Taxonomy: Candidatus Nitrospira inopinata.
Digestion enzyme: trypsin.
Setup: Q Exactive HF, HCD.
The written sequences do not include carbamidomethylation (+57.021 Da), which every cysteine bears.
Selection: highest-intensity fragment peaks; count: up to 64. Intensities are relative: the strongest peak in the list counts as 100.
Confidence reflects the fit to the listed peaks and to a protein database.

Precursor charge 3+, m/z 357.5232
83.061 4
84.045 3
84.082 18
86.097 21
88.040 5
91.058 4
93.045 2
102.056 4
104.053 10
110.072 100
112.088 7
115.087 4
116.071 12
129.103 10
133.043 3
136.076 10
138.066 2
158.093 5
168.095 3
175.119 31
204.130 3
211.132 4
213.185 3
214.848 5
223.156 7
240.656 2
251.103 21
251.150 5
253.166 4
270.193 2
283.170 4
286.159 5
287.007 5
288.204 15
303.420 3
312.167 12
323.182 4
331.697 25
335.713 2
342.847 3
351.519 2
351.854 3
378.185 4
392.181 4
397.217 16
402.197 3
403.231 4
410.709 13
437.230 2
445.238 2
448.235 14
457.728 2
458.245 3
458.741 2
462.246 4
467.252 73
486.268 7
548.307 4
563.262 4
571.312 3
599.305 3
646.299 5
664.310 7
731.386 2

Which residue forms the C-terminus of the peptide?
Arginine, written R.

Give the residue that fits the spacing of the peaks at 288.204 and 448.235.
The gap equals 160.031 and corresponds to cysteine (C) with carbamidomethylation, which has a residue mass of 160.031.

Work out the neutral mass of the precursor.
Subtract 1.00728 from the m/z and multiply the result by 3: 1069.548 Da.

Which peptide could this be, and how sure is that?
1) HLRTDCIR: very strong

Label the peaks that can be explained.
175.119 is y1 | 288.204 is y2 | 448.235 is y3 | 563.262 is y4 | 664.310 is y5 | 410.709 is y6++ | 467.252 is y7++ | 251.150 is b2 | 204.130 is b3++ | 312.167 is b5++ | 392.181 is b6++ | 158.093 is y1-NH3 | 270.193 is y2-H2O | 646.299 is y5-H2O | 402.197 is y6-NH3++ | 458.245 is y7-H2O++ | 458.741 is y7-NH3++ | 223.156 is a2 | 351.519 is prec-H2O+++ | 486.268 is int. LRTD | 86.097 is immonium L/I | 88.040 is immonium D | 110.072 is immonium H | 112.088 is immonium R-NH3 | 133.043 is immonium C(cam) | 351.854 is prec-H2O+++ iso1

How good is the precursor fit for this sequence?
Referenced to the computed m/z of 357.5223, the error is +2.5 ppm.

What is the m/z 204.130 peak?
That's b3++ at m/z 204.130, in other words the first 3 residues (HLR), charge 2+.

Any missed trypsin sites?
Missed cleavage count: 1; located after R3.

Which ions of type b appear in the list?
b2, b3, b5 and b6.